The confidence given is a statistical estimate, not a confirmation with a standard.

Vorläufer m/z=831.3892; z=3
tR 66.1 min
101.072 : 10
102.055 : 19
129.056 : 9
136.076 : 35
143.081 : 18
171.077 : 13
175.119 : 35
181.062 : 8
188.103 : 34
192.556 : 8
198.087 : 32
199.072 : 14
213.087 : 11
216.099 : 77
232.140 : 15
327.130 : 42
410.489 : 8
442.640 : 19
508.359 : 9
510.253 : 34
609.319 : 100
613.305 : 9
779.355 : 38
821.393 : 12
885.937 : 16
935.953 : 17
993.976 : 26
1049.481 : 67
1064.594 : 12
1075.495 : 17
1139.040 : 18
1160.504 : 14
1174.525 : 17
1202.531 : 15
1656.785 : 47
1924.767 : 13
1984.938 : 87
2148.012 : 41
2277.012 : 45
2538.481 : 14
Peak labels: no ion series assigned
Peptide candidates: not identified
Measured neutral mass: 2491.146 Da

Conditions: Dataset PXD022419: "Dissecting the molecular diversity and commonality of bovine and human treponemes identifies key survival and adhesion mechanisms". Conditions of this sample: material: cell pellet. Peptides were produced with trypsin as the protease. The instrument in this experiment was Q Exactive.